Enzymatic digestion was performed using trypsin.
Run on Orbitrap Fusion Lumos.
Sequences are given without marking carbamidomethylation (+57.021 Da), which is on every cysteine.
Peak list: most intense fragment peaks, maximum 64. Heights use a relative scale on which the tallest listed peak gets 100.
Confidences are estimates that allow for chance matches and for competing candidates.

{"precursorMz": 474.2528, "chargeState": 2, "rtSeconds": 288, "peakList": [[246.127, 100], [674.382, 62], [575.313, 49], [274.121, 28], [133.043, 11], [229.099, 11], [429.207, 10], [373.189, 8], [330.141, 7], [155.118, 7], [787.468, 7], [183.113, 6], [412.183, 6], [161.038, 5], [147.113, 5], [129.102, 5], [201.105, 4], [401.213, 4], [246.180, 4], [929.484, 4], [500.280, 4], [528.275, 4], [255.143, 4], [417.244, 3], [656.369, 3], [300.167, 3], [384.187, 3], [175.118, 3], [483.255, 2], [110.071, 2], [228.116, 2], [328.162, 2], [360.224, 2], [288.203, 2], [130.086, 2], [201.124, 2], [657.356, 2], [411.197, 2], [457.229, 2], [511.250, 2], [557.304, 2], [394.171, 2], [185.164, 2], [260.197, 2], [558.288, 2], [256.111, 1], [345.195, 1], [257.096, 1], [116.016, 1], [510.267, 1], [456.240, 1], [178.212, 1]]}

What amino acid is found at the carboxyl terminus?
That is lysine (K).

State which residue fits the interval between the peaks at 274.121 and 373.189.
They sit 99.068 apart, and that matches valine (V) (residue mass 99.068).

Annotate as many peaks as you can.
147.113 [y1 +K], 246.180 [y2 +V], 360.224 [y3 +N], 417.244 [y4 +G], 575.313 [y6 +TG], 674.382 [y7 +V], 787.468 [y8 +L], 274.121 [b2 +CL], 373.189 [b3 +V], 129.102 [y1-H2O], 130.086 [y1-NH3], 557.304 [y6-H2O], 558.288 [y6-NH3], 656.369 [y7-H2O], 657.356 [y7-NH3], 256.111 [b2-H2O], 133.043 [a1], 246.127 [a2], 345.195 [a3], 183.113 [int. VT-H2O], 201.124 [int. VT], 328.162 [int. GGNV], 330.141 [int. TGGN]

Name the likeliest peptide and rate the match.
1. CLVTGGNVK - almost certain, 99%